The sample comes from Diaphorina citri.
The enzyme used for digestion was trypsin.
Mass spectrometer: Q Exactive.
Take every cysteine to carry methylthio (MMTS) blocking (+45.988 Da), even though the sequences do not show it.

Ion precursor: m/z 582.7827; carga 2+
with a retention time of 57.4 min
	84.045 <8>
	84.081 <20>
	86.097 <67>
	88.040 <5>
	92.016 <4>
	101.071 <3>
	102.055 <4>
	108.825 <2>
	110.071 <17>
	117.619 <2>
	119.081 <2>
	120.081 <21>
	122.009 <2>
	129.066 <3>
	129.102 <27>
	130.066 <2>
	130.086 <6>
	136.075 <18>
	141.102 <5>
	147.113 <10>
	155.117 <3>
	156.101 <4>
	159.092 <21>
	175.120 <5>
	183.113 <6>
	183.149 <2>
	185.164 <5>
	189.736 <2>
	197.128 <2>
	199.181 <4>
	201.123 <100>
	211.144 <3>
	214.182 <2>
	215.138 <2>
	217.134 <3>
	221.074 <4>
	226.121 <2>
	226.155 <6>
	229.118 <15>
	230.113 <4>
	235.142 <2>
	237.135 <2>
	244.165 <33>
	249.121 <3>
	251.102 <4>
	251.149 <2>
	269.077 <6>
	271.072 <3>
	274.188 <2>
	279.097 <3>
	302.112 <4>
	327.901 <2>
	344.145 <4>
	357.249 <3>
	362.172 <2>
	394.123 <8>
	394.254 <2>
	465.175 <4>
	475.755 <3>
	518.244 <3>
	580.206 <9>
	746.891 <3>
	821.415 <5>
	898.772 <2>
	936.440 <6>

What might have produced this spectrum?
1. DIDYDWIPK [confident, 99%]

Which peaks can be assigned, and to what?
imm(K-NH3)	84.081
imm(L/I)	86.097
a1	88.040
y1-H2O	129.102
y1-NH3	130.086
imm(Y)	136.075
y1	147.113
imm(W)	159.092
int. IP-CO	183.149
a2	201.123
int. IP	211.144
y2-H2O	226.155
b2	229.118
y2	244.165
int. DY-CO	251.102
int. DY	279.097
int. DW	302.112
b3	344.145
y3	357.249
int. DYD	394.123
int. YDW	465.175
int. DYDW	580.206
y6	821.415
y7	936.440

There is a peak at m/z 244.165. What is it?
The peak at m/z 244.165 belongs to y2, i.e. the last 2 residues (PK), charge 1+.

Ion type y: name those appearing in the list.
y1, y2, y3, y6 and y7.